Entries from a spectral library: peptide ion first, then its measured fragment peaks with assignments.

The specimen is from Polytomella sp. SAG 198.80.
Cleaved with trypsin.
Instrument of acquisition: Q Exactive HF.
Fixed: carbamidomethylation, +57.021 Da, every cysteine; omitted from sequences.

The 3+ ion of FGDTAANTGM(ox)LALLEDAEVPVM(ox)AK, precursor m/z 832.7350
<mz>180.10</mz><i>4.60</i> / <mz>242.15</mz><i>3.60</i> / <mz>261.13</mz><i>7.59</i> / <mz>344.16</mz><i>3.78</i> "internal PVM(ox)" / <mz>358.16</mz><i>2.87</i> "internal LED" /
<mz>365.18</mz><i>4.86</i> "y3" / <mz>374.21</mz><i>2.69</i> / <mz>415.19</mz><i>2.99</i> / <mz>428.26</mz><i>7.58</i> / <mz>443.23</mz><i>6.71</i> "internal VPVM(ox)" /
<mz>492.20</mz><i>3.18</i> "b5" / <mz>497.31</mz><i>20.95</i> "y5-CH4SO" / <mz>561.30</mz><i>43.19</i> "y5" / <mz>583.75</mz><i>3.91</i> / <mz>596.37</mz><i>4.62</i> "y6-CH4SO" /
<mz>604.27</mz><i>3.11</i> / <mz>615.30</mz><i>4.86</i> / <mz>630.33</mz><i>7.15</i> / <mz>660.37</mz><i>9.06</i> "y6" / <mz>676.31</mz><i>4.32</i> /
<mz>716.36</mz><i>3.58</i> / <mz>758.41</mz><i>3.46</i> / <mz>767.88</mz><i>3.30</i> / <mz>771.39</mz><i>3.36</i> / <mz>789.41</mz><i>8.69</i> "y7" /
<mz>794.42</mz><i>6.73</i> / <mz>796.44</mz><i>3.02</i> / <mz>806.37</mz><i>61.43</i> / <mz>817.35</mz><i>5.80</i> "b9-H2O" / <mz>834.43</mz><i>10.68</i> /
<mz>845.43</mz><i>8.29</i> / <mz>851.41</mz><i>3.01</i> / <mz>860.44</mz><i>5.75</i> "y8" / <mz>873.41</mz><i>3.22</i> / <mz>884.45</mz><i>3.74</i> /
<mz>887.47</mz><i>3.70</i> / <mz>893.48</mz><i>3.84</i> / <mz>905.47</mz><i>5.58</i> / <mz>911.47</mz><i>6.61</i> / <mz>919.44</mz><i>9.53</i> /
<mz>964.38</mz><i>10.79</i> "b10-H2O" / <mz>970.47</mz><i>28.71</i> / <mz>975.48</mz><i>13.87</i> "y9" / <mz>982.39</mz><i>19.92</i> "b10" / <mz>1018.52</mz><i>8.38</i> /
<mz>1033.49</mz><i>14.09</i> / <mz>1040.52</mz><i>5.89</i> "y10-CH4SO" / <mz>1045.55</mz><i>4.89</i> / <mz>1051.47</mz><i>3.94</i> / <mz>1071.04</mz><i>4.14</i> /
<mz>1078.44</mz><i>4.90</i> "b11-NH3" / <mz>1090.51</mz><i>100.00</i> / <mz>1095.47</mz><i>5.84</i> "b11" / <mz>1104.52</mz><i>16.35</i> "y10" / <mz>1106.56</mz><i>6.57</i> /
<mz>1117.53</mz><i>13.53</i> / <mz>1130.53</mz><i>15.67</i> / <mz>1147.54</mz><i>23.24</i> / <mz>1166.51</mz><i>18.86</i> "b12" / <mz>1203.59</mz><i>42.63</i> /
<mz>1260.64</mz><i>7.46</i> / <mz>1279.60</mz><i>12.54</i> "b13" / <mz>1290.62</mz><i>50.98</i> / <mz>1403.71</mz><i>66.60</i>
Match confidence: 99%

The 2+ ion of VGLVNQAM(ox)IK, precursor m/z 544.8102
<mz>110.07</mz><i>4.61</i> / <mz>120.08</mz><i>2.33</i> / <mz>129.10</mz><i>6.29</i> "a2" / <mz>145.10</mz><i>8.01</i> / <mz>147.11</mz><i>4.05</i> "y1" /
<mz>157.10</mz><i>2.27</i> "b2" / <mz>171.11</mz><i>3.38</i> / <mz>173.09</mz><i>8.20</i> / <mz>175.12</mz><i>3.87</i> / <mz>223.15</mz><i>4.32</i> /
<mz>225.16</mz><i>2.23</i> / <mz>233.13</mz><i>6.04</i> / <mz>243.11</mz><i>5.55</i> / <mz>244.13</mz><i>3.39</i> / <mz>256.17</mz><i>6.20</i> /
<mz>260.20</mz><i>3.74</i> "y2" / <mz>270.18</mz><i>17.33</i> "b3" / <mz>272.16</mz><i>2.56</i> / <mz>276.17</mz><i>19.15</i> / <mz>303.90</mz><i>2.70</i> /
<mz>314.15</mz><i>5.87</i> "internal NQA" / <mz>327.20</mz><i>3.50</i> "internal LVN" / <mz>343.24</mz><i>3.76</i> "y3-CH4SO" / <mz>367.19</mz><i>2.22</i> / <mz>373.18</mz><i>2.36</i> /
<mz>397.18</mz><i>3.96</i> / <mz>407.23</mz><i>8.71</i> "y3" / <mz>414.27</mz><i>6.58</i> "y4-CH4SO" / <mz>434.19</mz><i>3.07</i> / <mz>461.18</mz><i>7.44</i> "internal NQAM(ox)" /
<mz>467.25</mz><i>3.23</i> / <mz>472.29</mz><i>5.08</i> / <mz>478.27</mz><i>21.19</i> "y4" / <mz>487.22</mz><i>2.61</i> / <mz>496.25</mz><i>5.21</i> /
<mz>525.30</mz><i>4.99</i> / <mz>532.30</mz><i>3.19</i> / <mz>542.33</mz><i>6.96</i> "y5-CH4SO" / <mz>588.30</mz><i>9.20</i> / <mz>606.33</mz><i>10.36</i> "y5" /
<mz>609.33</mz><i>16.92</i> / <mz>634.29</mz><i>22.95</i> / <mz>635.32</mz><i>6.20</i> / <mz>639.35</mz><i>7.53</i> / <mz>642.32</mz><i>9.72</i> /
<mz>656.37</mz><i>66.85</i> "y6-CH4SO" / <mz>672.41</mz><i>5.25</i> / <mz>695.85</mz><i>14.28</i> / <mz>703.35</mz><i>19.34</i> "y6-NH3" / <mz>720.37</mz><i>100.00</i> "y6" /
<mz>755.44</mz><i>52.39</i> "y7-CH4SO" / <mz>762.38</mz><i>26.66</i> / <mz>789.41</mz><i>10.07</i> / <mz>819.43</mz><i>44.36</i> "y7" / <mz>829.38</mz><i>7.02</i> /
<mz>837.44</mz><i>18.81</i> / <mz>861.44</mz><i>37.04</i> / <mz>912.45</mz><i>8.01</i> / <mz>925.54</mz><i>25.73</i> "y9-CH4SO" / <mz>932.48</mz><i>45.46</i> /
<mz>950.50</mz><i>16.59</i> / <mz>989.53</mz><i>31.52</i> / <mz>1002.51</mz><i>18.73</i> / <mz>1033.53</mz><i>77.00</i>
Match confidence: 99%

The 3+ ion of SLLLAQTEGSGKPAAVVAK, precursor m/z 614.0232
<mz>110.07</mz><i>6.97</i> / <mz>120.08</mz><i>3.99</i> / <mz>129.10</mz><i>13.10</i> "y1-H2O" / <mz>130.09</mz><i>4.82</i> "y1-NH3" / <mz>136.08</mz><i>6.95</i> /
<mz>147.11</mz><i>9.48</i> "y1" / <mz>173.13</mz><i>27.67</i> "a2" / <mz>175.12</mz><i>11.07</i> / <mz>199.18</mz><i>11.18</i> / <mz>201.12</mz><i>26.09</i> "b2" /
<mz>212.10</mz><i>4.22</i> / <mz>218.15</mz><i>7.65</i> "y2" / <mz>227.18</mz><i>9.28</i> / <mz>314.21</mz><i>13.12</i> "b3" / <mz>317.22</mz><i>9.59</i> "y3" /
<mz>325.18</mz><i>4.39</i> / <mz>428.26</mz><i>5.92</i> / <mz>438.27</mz><i>4.82</i> "internal PAAVV" / <mz>457.27</mz><i>4.06</i> / <mz>459.26</mz><i>4.48</i> /
<mz>472.23</mz><i>7.22</i> / <mz>480.29</mz><i>25.66</i> / <mz>500.24</mz><i>16.41</i> / <mz>502.27</mz><i>7.20</i> / <mz>547.28</mz><i>4.98</i> /
<mz>556.81</mz><i>6.57</i> / <mz>557.32</mz><i>9.25</i> "y12²⁺" / <mz>561.30</mz><i>9.78</i> / <mz>570.30</mz><i>5.94</i> / <mz>585.32</mz><i>5.89</i> /
<mz>595.32</mz><i>24.72</i> / <mz>597.30</mz><i>11.11</i> / <mz>607.84</mz><i>22.41</i> "y13²⁺" / <mz>622.33</mz><i>12.20</i> / <mz>637.32</mz><i>5.69</i> /
<mz>640.84</mz><i>5.52</i> / <mz>655.41</mz><i>56.53</i> "y7" / <mz>660.36</mz><i>21.99</i> / <mz>662.85</mz><i>30.03</i> "y14-H2O²⁺" / <mz>668.37</mz><i>8.34</i> "b14-H2O²⁺" /
<mz>677.37</mz><i>19.73</i> "b14²⁺" / <mz>707.38</mz><i>39.71</i> "y15²⁺" / <mz>714.33</mz><i>16.43</i> / <mz>726.37</mz><i>9.48</i> / <mz>731.87</mz><i>8.03</i> /
<mz>759.38</mz><i>9.30</i> / <mz>763.94</mz><i>14.15</i> "y16²⁺" / <mz>768.35</mz><i>14.34</i> / <mz>773.45</mz><i>23.85</i> / <mz>788.88</mz><i>13.78</i> /
<mz>825.45</mz><i>16.45</i> / <mz>864.46</mz><i>12.56</i> / <mz>868.53</mz><i>68.43</i> / <mz>902.49</mz><i>23.34</i> / <mz>928.56</mz><i>15.59</i> /
<mz>931.41</mz><i>13.81</i> / <mz>936.46</mz><i>17.08</i> / <mz>984.57</mz><i>53.57</i> "y11" / <mz>997.55</mz><i>20.52</i> / <mz>999.55</mz><i>45.23</i> /
<mz>1003.53</mz><i>100.00</i> / <mz>1095.58</mz><i>29.56</i> / <mz>1113.61</mz><i>55.62</i> "y12" / <mz>1214.66</mz><i>70.14</i> "y13"
Match confidence: 99%

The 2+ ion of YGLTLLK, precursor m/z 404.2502
<mz>110.07</mz><i>2.79</i> / <mz>119.05</mz><i>2.71</i> / <mz>120.08</mz><i>16.20</i> / <mz>129.10</mz><i>5.89</i> "y1-H2O" / <mz>130.09</mz><i>4.57</i> "y1-NH3" /
<mz>136.07</mz><i>47.85</i> "immonium Y" / <mz>143.12</mz><i>2.18</i> / <mz>148.07</mz><i>1.52</i> / <mz>159.09</mz><i>3.65</i> / <mz>171.11</mz><i>1.95</i> /
<mz>175.12</mz><i>11.95</i> / <mz>193.10</mz><i>3.92</i> "a2" / <mz>197.13</mz><i>2.00</i> / <mz>199.18</mz><i>1.41</i> / <mz>209.14</mz><i>1.75</i> /
<mz>215.14</mz><i>5.98</i> / <mz>219.15</mz><i>8.15</i> / <mz>221.09</mz><i>5.07</i> "b2" / <mz>229.09</mz><i>2.57</i> / <mz>231.11</mz><i>3.14</i> /
<mz>234.14</mz><i>1.53</i> / <mz>237.13</mz><i>2.06</i> / <mz>242.18</mz><i>2.34</i> "y2-H2O" / <mz>244.17</mz><i>2.04</i> / <mz>254.15</mz><i>13.50</i> /
<mz>255.14</mz><i>3.38</i> / <mz>260.20</mz><i>17.88</i> "y2" / <mz>272.17</mz><i>34.30</i> / <mz>288.20</mz><i>4.30</i> / <mz>292.10</mz><i>2.27</i> /
<mz>310.21</mz><i>4.83</i> "internal LTL-H2O" / <mz>316.17</mz><i>2.24</i> "b3-H2O" / <mz>328.22</mz><i>3.07</i> "internal LTL" / <mz>333.19</mz><i>4.34</i> / <mz>339.24</mz><i>3.32</i> /
<mz>355.47</mz><i>1.74</i> / <mz>357.25</mz><i>3.64</i> / <mz>367.23</mz><i>23.33</i> / <mz>373.28</mz><i>9.39</i> "y3" / <mz>385.24</mz><i>19.69</i> "internal GLTL" /
<mz>387.18</mz><i>4.21</i> / <mz>397.18</mz><i>3.11</i> / <mz>412.18</mz><i>3.20</i> / <mz>417.21</mz><i>4.77</i> "b4-H2O" / <mz>421.16</mz><i>4.61</i> /
<mz>426.18</mz><i>8.34</i> / <mz>439.17</mz><i>30.37</i> / <mz>451.22</mz><i>4.43</i> / <mz>456.29</mz><i>6.22</i> / <mz>460.22</mz><i>4.51</i> /
<mz>468.72</mz><i>10.53</i> / <mz>470.33</mz><i>4.67</i> / <mz>474.32</mz><i>23.36</i> "y4" / <mz>480.32</mz><i>3.70</i> / <mz>498.33</mz><i>4.39</i> /
<mz>538.24</mz><i>6.51</i> / <mz>544.25</mz><i>3.31</i> / <mz>561.28</mz><i>37.55</i> / <mz>571.32</mz><i>5.64</i> / <mz>587.41</mz><i>15.65</i> "y5" /
<mz>626.42</mz><i>5.67</i> "y6-H2O" / <mz>644.43</mz><i>100.00</i> "y6" / <mz>660.34</mz><i>8.48</i> / <mz>683.42</mz><i>9.99</i>
Match confidence: 99%

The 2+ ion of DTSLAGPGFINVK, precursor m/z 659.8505
<mz>173.13</mz><i>4.65</i> "internal SL-CO" / <mz>199.07</mz><i>6.54</i> "b2-H2O" / <mz>201.12</mz><i>7.79</i> "internal SL" / <mz>240.10</mz><i>6.63</i> / <mz>261.14</mz><i>3.58</i> /
<mz>268.09</mz><i>15.71</i> / <mz>286.10</mz><i>28.30</i> "b3-H2O" / <mz>302.15</mz><i>4.47</i> "internal PGF" / <mz>304.11</mz><i>5.72</i> "b3" / <mz>355.12</mz><i>10.97</i> /
<mz>357.17</mz><i>4.77</i> / <mz>360.22</mz><i>14.33</i> "y3" / <mz>371.18</mz><i>5.00</i> / <mz>387.24</mz><i>3.94</i> / <mz>387.73</mz><i>4.79</i> "y7²⁺" /
<mz>399.18</mz><i>10.89</i> "b4-H2O" / <mz>415.23</mz><i>3.59</i> "internal PGFI" / <mz>430.22</mz><i>14.79</i> / <mz>440.21</mz><i>3.80</i> / <mz>444.26</mz><i>3.41</i> /
<mz>468.21</mz><i>3.40</i> / <mz>473.31</mz><i>12.06</i> "y4" / <mz>529.28</mz><i>6.84</i> "internal PGFIN" / <mz>555.32</mz><i>3.86</i> / <mz>568.22</mz><i>6.05</i> /
<mz>586.29</mz><i>5.78</i> / <mz>603.31</mz><i>3.55</i> / <mz>611.30</mz><i>4.82</i> / <mz>620.37</mz><i>6.33</i> "y5" / <mz>628.34</mz><i>12.07</i> "internal PGFINV" /
<mz>640.32</mz><i>4.38</i> / <mz>645.35</mz><i>4.05</i> / <mz>657.36</mz><i>9.31</i> / <mz>668.33</mz><i>11.26</i> / <mz>677.39</mz><i>7.21</i> "y6" /
<mz>681.31</mz><i>7.02</i> / <mz>685.36</mz><i>5.46</i> / <mz>703.37</mz><i>10.52</i> / <mz>715.35</mz><i>11.62</i> / <mz>727.39</mz><i>5.13</i> /
<mz>733.34</mz><i>4.15</i> / <mz>735.87</mz><i>3.54</i> / <mz>738.37</mz><i>8.48</i> / <mz>743.28</mz><i>3.81</i> / <mz>756.40</mz><i>14.05</i> /
<mz>758.43</mz><i>4.56</i> / <mz>760.40</mz><i>13.51</i> / <mz>774.45</mz><i>59.08</i> "y7" / <mz>791.42</mz><i>4.01</i> / <mz>795.38</mz><i>4.49</i> /
<mz>813.45</mz><i>8.94</i> / <mz>826.40</mz><i>12.46</i> / <mz>831.47</mz><i>100.00</i> "y8" / <mz>844.40</mz><i>11.38</i> / <mz>852.43</mz><i>3.47</i> /
<mz>885.47</mz><i>9.82</i> / <mz>895.46</mz><i>7.83</i> / <mz>902.50</mz><i>78.42</i> "y9" / <mz>914.44</mz><i>23.03</i> / <mz>985.48</mz><i>48.46</i> /
<mz>1003.50</mz><i>6.49</i> / <mz>1015.58</mz><i>7.57</i> "y10" / <mz>1074.55</mz><i>8.65</i> / <mz>1099.56</mz><i>30.03</i>
Match confidence: 99%